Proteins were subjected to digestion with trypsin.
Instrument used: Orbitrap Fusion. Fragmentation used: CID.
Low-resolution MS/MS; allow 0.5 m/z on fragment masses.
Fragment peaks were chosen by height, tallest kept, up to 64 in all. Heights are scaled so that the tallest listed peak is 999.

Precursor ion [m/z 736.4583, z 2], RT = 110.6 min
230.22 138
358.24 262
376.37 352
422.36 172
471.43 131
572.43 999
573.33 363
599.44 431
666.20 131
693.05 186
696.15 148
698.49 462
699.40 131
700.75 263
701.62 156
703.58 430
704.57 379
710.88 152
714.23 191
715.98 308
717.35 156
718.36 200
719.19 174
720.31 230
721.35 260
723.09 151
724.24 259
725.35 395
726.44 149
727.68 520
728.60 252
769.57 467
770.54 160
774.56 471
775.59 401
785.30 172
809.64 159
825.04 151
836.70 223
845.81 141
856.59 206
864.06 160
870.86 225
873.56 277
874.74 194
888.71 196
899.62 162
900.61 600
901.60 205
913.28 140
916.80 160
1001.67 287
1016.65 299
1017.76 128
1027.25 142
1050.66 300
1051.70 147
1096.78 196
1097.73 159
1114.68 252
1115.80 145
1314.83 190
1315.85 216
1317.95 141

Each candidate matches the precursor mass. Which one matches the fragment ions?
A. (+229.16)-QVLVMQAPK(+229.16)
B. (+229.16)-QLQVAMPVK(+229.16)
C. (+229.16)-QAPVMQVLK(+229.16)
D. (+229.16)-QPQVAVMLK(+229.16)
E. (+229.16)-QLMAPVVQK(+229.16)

Candidate B, (+229.16)-QLQVAMPVK(+229.16). Looking at matched b and y ions, we get 4 for A, 14 for B, 4 for C, 6 for D and 8 for E.

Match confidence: 99%
Fragment annotation: y1 (376.37), y3 (572.43), y4 (703.58), y5 (774.56), y6 (873.56), y7 (1001.67), y8 (1114.68), b1 (358.24), b2 (471.43), b3 (599.44), b4 (698.49), b5 (769.57), b6 (900.61), b8 (1096.78), y6-NH3 (856.59), p-H2O++ (727.68), y3 13C (573.33), b4 13C (699.40), b5 13C (770.54), y6 13C (874.74), b6 13C (901.60), y8 13C (1115.80)